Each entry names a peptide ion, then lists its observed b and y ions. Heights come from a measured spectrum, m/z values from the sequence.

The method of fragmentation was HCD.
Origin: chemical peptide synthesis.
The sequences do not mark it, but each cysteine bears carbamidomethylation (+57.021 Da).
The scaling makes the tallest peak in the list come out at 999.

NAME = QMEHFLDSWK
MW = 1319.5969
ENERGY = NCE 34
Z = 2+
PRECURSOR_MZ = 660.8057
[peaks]
	(1061.505,272) y8+
	(932.462,270) y7+
	(795.404,432) y6+
	(786.360,103) b6+
	(648.335,183) y5+
	(535.251,217) y4+
	(466.735,203) y7++
	(420.224,457) y3+
	(389.149,99) b3+
	(333.192,209) y2+
	(260.106,90) b2+
	(147.113,999) y1+

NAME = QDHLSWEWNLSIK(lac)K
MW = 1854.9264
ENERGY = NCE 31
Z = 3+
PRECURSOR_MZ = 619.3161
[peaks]
	(1396.628,6) b11+
	(1309.596,4) b10+
	(1196.512,55) b9+
	(1089.594,13) y8+
	(1082.469,94) b8+
	(960.551,215) y7+
	(896.390,611) b7+
	(864.441,12) y13++
	(855.418,5) b13++
	(774.472,584) y6+
	(767.347,278) b6+
	(738.398,12) y11++
	(660.429,553) y5+
	(655.302,48) b10++
	(581.268,204) b5+
	(547.345,932) y4+
	(541.738,42) b8++
	(494.236,218) b4+
	(480.779,37) y7++
	(460.313,400) y3+
	(448.698,68) b7++
	(384.177,31) b6++
	(381.152,236) b3+
	(347.229,999) y2+
	(330.718,25) y5++
	(291.138,4) b5++
	(244.093,31) b2+
	(230.660,3) y3++
	(147.113,281) y1+

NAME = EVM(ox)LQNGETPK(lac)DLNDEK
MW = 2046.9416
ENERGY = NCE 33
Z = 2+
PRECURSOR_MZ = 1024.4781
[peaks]
	(1317.617,376) y11+
	(1260.595,262) y10+
	(1131.553,358) y9+
	(1030.505,999) y8+
	(733.336,455) y6+
	(618.309,327) y5+
	(376.154,447) b3+
	(276.155,176) y2+
	(229.118,230) b2+
	(147.113,238) y1+

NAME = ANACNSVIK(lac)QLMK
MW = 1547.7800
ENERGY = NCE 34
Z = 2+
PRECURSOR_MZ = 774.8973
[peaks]
	(1158.557,93) b10+
	(1132.639,597) y9+
	(1030.499,37) b9+
	(1018.597,566) y8+
	(931.565,425) y7+
	(832.496,932) y6+
	(719.412,800) y5+
	(519.296,384) y4+
	(391.237,305) y3+
	(278.153,293) y2+
	(257.124,642) b3+
	(186.087,999) b2+
	(147.113,342) y1+